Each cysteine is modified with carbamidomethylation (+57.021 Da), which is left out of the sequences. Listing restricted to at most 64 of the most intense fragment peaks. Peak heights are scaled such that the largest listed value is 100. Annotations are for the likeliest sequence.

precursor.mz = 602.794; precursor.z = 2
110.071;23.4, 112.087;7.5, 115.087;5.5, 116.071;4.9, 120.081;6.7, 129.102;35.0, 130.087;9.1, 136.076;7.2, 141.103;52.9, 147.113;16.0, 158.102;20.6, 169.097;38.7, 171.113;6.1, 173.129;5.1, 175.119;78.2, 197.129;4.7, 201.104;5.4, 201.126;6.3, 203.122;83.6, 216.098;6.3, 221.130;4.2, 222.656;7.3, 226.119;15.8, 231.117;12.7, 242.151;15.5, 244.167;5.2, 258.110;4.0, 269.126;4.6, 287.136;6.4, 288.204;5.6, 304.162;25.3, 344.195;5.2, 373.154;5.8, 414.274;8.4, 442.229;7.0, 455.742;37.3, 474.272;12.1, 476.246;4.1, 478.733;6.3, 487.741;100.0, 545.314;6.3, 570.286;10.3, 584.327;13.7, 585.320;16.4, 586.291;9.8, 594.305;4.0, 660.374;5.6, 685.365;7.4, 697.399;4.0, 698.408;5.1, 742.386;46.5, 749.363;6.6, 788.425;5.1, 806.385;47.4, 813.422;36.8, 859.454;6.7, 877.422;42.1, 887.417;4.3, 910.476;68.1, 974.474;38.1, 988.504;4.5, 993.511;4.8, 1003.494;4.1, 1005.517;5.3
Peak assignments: 112.087 R-NH3 immonium, 141.103 internal-PA-CO, 169.097 internal-PA, 171.113 internal-GL, 175.119 y1, 197.129 internal-VP, 203.122 a2, 226.119 internal-PAG, 231.117 b2, 242.151 internal-AGL, 287.136 y2-NH3, 304.162 y2, 373.154 internal-PAGM(ox), 455.742 y10-CH4SO++, 474.272 y4, 478.733 y10-H2O++, 487.741 y10++, 685.365 y7-CH4SO, 742.386 y8-CH4SO, 749.363 y7, 806.385 y8, 813.422 y9-CH4SO, 877.422 y9, 910.476 y10-CH4SO, 974.474 y10
Peptide call: MVPAGM(ox)GAGLER [firm, 99%]
Elemental formula: C49H85N15O16S2
Calculated monoisotopic mass: 1203.5740 Da
Explained intensity: 72%
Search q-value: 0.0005

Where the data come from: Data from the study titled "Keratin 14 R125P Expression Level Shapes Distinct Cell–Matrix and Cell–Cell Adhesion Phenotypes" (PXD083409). The sample was sourced from Homo sapiens. Conditions of this sample: material: integrin adhesion complexes from keratinocytes; time: 72 h culture; extract: DTBP-crosslinked integrin adhesion complex isolation, in-gel trypsin digestion. Proteolytic enzyme: trypsin. Which instrument? Q Exactive HF.